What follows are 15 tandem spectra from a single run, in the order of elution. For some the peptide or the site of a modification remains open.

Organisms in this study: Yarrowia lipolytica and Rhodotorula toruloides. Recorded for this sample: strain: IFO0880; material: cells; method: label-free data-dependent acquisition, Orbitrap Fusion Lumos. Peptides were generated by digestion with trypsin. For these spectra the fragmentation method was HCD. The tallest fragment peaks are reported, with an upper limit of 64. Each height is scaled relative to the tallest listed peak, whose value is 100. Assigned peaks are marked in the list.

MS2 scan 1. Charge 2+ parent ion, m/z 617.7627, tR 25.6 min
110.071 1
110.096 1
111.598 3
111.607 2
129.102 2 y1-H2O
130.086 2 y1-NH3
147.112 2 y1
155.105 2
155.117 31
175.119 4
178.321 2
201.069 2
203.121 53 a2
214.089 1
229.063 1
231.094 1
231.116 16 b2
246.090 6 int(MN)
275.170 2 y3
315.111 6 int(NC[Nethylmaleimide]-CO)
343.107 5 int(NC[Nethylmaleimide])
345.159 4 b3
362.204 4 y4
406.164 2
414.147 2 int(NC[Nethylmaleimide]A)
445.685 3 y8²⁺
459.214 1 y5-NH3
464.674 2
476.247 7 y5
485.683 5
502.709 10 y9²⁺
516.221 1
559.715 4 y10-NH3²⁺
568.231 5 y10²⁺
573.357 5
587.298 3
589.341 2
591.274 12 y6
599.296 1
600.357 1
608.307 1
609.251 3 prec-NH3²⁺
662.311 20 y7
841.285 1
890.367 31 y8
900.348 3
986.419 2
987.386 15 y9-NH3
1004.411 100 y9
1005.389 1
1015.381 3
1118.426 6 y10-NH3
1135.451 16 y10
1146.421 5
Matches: {"VMNC[Nethylmaleimide]ADNSGAK": "99%"}
Modified residues: N-ethylmaleimide on C4 | Theoretical neutral mass: 1233.5118 Da | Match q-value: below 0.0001 | Peptide ends: one end was not made by the enzyme | Residues the ladder does not order: G9-A10

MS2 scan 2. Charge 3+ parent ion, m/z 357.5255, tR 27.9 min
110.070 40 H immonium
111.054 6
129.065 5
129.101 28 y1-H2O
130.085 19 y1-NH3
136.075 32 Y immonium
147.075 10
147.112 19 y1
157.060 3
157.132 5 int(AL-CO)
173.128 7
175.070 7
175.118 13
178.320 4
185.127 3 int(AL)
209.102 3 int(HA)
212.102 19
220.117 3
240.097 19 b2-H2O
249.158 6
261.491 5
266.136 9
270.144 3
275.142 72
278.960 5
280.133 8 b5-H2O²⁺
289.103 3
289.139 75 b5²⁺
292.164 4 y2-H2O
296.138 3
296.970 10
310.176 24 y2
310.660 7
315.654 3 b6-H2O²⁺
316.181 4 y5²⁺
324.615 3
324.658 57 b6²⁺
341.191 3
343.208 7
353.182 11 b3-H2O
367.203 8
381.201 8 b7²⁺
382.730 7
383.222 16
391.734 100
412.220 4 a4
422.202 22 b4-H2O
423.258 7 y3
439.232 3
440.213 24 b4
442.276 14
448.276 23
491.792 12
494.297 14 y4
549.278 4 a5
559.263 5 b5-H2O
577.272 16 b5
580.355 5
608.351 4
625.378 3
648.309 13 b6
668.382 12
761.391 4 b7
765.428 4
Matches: {"QELS[Dehydrated]HALYK": "45%", "QE[Dehydrated]LSHALYK": "40%"}
The peaks do not settle the modification site.

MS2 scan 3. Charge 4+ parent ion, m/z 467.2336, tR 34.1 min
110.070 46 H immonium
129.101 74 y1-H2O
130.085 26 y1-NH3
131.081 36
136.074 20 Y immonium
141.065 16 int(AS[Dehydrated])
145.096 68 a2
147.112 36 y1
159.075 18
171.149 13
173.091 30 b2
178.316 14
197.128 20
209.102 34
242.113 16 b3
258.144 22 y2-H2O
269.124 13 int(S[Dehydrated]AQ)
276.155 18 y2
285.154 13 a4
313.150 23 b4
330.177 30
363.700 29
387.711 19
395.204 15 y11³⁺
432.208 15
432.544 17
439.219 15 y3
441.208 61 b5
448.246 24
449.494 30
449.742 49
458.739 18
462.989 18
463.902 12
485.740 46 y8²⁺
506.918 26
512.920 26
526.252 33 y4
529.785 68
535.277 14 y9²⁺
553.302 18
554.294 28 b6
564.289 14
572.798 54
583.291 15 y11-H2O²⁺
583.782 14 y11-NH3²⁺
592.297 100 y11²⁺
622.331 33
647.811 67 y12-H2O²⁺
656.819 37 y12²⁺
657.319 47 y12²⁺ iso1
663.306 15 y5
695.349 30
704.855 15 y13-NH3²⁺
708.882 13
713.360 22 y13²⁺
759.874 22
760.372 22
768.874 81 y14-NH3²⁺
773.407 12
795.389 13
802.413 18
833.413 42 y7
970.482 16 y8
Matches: {"TAS[Dehydrated]AQLEGGVHGLHSYEK": "70%", "T[Dehydrated]ASAQLEGGVHGLHSYEK": "5%", "TASAQLE[Dehydrated]GGVHGLHSYEK": "5%"}
The peaks do not settle the modification site.

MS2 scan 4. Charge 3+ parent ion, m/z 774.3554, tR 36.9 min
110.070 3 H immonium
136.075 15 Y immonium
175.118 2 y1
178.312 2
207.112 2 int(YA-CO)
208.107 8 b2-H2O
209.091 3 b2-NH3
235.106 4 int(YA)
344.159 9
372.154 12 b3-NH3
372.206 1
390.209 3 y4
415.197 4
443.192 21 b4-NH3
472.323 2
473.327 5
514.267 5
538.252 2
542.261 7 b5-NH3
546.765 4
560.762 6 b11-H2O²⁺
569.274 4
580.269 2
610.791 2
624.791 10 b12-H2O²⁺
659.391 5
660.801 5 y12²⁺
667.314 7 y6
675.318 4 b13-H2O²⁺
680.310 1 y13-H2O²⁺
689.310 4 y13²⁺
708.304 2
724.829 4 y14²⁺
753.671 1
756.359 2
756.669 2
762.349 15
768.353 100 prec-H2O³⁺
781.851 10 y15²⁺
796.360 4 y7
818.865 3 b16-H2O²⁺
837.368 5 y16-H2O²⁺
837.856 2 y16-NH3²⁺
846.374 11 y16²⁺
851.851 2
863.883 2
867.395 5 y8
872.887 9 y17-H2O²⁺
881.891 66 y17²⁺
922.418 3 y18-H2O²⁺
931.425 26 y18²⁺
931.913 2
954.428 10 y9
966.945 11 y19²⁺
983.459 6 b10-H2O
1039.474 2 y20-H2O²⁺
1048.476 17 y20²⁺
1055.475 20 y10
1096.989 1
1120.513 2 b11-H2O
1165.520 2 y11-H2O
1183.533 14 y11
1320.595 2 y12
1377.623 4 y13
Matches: {"QPYAVAENAGHQTSAESW[Trp->Kynurenin]GTGR": "85%"}
Modified residues: oxidation to kynurenine on W18 | Theoretical neutral mass: 2320.0469 Da | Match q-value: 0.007 | Residues the ladder does not order: Q1-P2, S17-W18, G19-G21

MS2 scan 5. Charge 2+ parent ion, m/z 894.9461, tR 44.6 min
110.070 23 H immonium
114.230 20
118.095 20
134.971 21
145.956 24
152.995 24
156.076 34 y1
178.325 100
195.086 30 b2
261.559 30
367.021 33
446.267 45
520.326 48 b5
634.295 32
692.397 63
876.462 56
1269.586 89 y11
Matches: {"HGLLVPNSTTDQELQH": "60%"}

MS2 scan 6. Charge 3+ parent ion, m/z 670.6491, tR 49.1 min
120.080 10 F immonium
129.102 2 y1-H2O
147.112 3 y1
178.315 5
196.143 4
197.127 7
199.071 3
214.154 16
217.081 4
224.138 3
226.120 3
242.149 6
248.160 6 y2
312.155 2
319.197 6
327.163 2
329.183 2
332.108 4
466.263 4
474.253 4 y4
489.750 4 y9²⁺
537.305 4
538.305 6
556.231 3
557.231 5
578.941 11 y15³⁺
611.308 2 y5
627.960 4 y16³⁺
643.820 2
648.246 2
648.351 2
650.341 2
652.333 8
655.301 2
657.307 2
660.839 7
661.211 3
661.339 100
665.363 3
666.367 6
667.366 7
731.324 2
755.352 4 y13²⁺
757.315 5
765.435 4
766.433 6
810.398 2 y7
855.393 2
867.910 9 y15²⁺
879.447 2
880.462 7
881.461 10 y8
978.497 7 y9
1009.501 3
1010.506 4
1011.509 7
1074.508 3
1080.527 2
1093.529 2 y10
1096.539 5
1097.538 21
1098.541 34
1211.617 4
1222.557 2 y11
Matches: {"GAFPQTWEDPAAQHPETK": "99%"}
Modified residues: none | Theoretical neutral mass: 2008.9279 Da | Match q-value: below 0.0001 | Peptide ends: one end was not made by the enzyme | Residues the ladder does not order: G1-A2, P4-Q5, T6-W7, A12-Q13, P15-E16

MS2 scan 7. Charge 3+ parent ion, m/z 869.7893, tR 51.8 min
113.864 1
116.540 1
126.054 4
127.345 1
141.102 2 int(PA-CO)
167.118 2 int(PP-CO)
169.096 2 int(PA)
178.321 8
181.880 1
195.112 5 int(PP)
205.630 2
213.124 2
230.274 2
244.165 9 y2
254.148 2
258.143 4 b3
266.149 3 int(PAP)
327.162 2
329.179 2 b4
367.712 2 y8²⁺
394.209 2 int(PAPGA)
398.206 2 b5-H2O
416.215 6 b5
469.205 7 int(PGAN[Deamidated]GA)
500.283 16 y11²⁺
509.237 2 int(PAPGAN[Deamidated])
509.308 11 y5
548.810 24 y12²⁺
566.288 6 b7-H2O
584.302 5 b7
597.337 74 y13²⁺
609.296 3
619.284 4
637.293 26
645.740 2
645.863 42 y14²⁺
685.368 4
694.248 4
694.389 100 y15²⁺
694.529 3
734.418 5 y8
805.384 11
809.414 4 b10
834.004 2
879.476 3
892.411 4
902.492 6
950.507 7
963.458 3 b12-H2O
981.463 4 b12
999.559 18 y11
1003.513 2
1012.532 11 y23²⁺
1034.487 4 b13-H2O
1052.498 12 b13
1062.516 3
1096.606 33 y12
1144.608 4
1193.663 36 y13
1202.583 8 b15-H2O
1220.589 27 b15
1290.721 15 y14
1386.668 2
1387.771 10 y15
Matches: {"SAVASPAPGAN[Deamidated]GAPAPPPPPPAPGAPPAPK": "95%"}
Modified residues: deamidation on N11 | Theoretical neutral mass: 2606.3493 Da | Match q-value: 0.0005 | Residues the ladder does not order: S1-V3, P6-A7, P8-A10, N11-G12, P14-A15, P20-A22, P23-A25, P26-A28, P29-K30

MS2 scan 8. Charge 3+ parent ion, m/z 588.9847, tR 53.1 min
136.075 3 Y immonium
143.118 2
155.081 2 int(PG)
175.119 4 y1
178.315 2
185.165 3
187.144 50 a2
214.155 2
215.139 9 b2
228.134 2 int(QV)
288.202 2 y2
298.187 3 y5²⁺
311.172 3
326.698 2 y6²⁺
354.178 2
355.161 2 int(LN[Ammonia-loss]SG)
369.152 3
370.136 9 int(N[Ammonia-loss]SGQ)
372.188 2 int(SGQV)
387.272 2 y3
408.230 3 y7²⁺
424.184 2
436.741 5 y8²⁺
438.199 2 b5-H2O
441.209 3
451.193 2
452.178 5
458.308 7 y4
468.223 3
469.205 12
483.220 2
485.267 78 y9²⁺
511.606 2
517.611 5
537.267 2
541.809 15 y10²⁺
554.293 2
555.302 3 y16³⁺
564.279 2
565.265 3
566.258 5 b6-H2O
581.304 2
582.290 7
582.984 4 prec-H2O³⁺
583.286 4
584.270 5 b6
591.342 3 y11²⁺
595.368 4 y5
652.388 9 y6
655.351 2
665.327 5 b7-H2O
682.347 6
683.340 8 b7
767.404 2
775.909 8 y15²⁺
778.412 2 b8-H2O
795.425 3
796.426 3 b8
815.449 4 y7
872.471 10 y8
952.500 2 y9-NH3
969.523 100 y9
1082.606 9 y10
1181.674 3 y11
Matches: {"TLN[Ammonia-loss]SGQVIPGYGHAVLR": "40%", "TLNSGQ[Ammonia-loss]VIPGYGHAVLR": "30%"}
The peaks do not settle the modification site.

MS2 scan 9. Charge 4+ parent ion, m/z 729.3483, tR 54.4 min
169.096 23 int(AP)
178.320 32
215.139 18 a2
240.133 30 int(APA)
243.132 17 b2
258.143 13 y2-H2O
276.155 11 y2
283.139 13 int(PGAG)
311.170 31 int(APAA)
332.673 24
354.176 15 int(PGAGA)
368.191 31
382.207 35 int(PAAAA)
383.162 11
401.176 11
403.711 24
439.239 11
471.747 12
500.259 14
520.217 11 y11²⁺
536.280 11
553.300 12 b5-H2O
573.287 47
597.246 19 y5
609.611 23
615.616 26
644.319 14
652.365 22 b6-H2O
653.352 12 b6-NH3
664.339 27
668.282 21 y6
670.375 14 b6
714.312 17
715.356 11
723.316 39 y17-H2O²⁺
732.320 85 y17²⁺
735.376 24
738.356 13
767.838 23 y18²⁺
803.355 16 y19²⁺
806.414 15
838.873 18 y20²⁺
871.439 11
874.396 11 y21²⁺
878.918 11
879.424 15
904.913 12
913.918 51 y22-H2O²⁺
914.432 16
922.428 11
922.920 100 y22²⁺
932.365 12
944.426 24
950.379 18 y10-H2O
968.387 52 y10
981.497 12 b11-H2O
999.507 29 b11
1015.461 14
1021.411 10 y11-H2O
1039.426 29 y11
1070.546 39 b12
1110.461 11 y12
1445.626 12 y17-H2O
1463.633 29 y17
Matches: {"ELLTNVGSGAGAPAAAAPGAGAAAGGDAAPAEEK with an aluminium ion in place of three protons (+23.958 Da) (unlocalised)": "40%"}

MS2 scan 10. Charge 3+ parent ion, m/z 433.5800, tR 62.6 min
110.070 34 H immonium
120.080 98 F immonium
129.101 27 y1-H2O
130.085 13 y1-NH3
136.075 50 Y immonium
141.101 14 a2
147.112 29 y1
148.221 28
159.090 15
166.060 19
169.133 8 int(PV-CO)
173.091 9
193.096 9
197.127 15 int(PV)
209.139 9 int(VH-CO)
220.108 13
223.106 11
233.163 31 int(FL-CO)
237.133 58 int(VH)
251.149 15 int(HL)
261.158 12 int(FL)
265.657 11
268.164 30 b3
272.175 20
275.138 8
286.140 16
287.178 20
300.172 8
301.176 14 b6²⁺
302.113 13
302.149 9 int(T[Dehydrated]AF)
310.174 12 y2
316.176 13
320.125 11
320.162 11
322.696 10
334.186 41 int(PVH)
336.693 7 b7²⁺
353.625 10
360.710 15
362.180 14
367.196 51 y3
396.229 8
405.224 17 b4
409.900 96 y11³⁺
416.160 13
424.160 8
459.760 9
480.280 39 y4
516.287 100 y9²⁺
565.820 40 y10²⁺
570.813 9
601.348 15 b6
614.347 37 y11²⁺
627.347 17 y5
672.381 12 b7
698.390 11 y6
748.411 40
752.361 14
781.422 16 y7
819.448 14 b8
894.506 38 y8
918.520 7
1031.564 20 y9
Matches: {"APVHLT[Dehydrated]AFLGYK": "90%"}
Modified residues: dehydration on T6 | Theoretical neutral mass: 1297.7183 Da | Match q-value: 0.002 | Residues the ladder does not order: none

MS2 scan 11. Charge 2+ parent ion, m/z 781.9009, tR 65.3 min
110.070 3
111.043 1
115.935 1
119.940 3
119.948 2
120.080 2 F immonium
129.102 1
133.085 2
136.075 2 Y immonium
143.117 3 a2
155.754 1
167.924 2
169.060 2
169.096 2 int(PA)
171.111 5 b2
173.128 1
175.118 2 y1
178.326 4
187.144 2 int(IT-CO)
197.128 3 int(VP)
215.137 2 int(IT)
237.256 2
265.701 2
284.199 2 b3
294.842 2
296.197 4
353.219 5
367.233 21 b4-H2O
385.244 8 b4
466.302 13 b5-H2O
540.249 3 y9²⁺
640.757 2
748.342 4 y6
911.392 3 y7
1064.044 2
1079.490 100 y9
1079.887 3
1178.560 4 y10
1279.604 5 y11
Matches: {"AVITVPAYFND[Dehydrated]SQR": "50%", "AVITVPAYFNDS[Dehydrated]QR": "40%"}
The peaks do not settle the modification site.

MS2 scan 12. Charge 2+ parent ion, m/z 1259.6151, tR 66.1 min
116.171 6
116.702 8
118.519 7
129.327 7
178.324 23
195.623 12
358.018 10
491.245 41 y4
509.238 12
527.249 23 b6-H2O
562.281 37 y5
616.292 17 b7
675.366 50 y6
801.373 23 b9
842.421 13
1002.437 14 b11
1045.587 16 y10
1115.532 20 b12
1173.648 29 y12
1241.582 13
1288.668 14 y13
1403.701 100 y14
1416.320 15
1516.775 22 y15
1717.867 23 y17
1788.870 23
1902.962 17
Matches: {"DGTVTAANASNLN[Deamidated]DGASALVLASQEK": "90%"}
Modified residues: deamidation on N13 | Theoretical neutral mass: 2517.2195 Da | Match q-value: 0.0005 | Residues the ladder does not order: D1-A7, N8-A9, S10-N11, G15-A16, S17-V20, S23-K26

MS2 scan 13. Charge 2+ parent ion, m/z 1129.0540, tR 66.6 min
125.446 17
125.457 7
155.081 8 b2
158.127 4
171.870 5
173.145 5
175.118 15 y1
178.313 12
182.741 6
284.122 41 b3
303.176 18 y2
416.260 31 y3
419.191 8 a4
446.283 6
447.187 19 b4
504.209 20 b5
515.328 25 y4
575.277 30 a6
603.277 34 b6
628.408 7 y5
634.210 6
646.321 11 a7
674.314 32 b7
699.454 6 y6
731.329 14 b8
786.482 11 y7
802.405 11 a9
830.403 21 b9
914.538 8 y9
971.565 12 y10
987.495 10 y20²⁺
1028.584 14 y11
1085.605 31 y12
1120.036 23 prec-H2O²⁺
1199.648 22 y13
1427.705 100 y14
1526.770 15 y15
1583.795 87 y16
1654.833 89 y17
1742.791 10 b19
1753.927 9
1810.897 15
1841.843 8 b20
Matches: {"PGEYGVAGVC[Nethylmaleimide]NGGGGASAIVIQR": "99%"}
Modified residues: N-ethylmaleimide on C10 | Theoretical neutral mass: 2256.0957 Da | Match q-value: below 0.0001 | Residues the ladder does not order: P1-G2, G15-A16

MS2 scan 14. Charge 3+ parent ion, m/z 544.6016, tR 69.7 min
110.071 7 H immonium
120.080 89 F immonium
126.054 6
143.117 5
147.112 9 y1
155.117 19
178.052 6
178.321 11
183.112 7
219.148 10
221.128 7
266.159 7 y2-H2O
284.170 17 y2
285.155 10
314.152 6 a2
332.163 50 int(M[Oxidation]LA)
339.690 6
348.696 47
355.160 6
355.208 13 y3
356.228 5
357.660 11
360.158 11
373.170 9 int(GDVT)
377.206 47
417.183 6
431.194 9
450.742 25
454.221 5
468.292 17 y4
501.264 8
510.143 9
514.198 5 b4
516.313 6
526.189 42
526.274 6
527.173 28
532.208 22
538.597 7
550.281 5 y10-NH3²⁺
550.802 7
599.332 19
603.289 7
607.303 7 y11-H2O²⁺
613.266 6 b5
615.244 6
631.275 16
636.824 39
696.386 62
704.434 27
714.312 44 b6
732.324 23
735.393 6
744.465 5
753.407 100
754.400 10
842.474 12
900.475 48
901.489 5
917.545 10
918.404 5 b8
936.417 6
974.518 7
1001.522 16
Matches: {"C[Nethylmaleimide]IGDVTFGPM[Oxidation]LAHK selected as M+2": "35%", "C[Nethylmaleimide]IGDVTFGP[Oxidation]MLAHK selected as M+2": "25%"}
The peaks do not settle the modification site.

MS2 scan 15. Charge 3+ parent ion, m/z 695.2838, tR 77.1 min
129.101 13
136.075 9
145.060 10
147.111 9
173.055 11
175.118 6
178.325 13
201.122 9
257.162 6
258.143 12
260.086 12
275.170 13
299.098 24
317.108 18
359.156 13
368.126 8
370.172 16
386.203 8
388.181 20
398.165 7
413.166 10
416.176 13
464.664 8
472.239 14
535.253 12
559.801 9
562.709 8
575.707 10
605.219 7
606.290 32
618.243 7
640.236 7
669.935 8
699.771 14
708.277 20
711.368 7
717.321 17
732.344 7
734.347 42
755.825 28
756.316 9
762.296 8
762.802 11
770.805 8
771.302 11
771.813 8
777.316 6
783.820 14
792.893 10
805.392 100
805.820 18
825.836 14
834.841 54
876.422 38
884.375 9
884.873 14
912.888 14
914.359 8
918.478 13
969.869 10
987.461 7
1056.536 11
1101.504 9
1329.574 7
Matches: no reliable match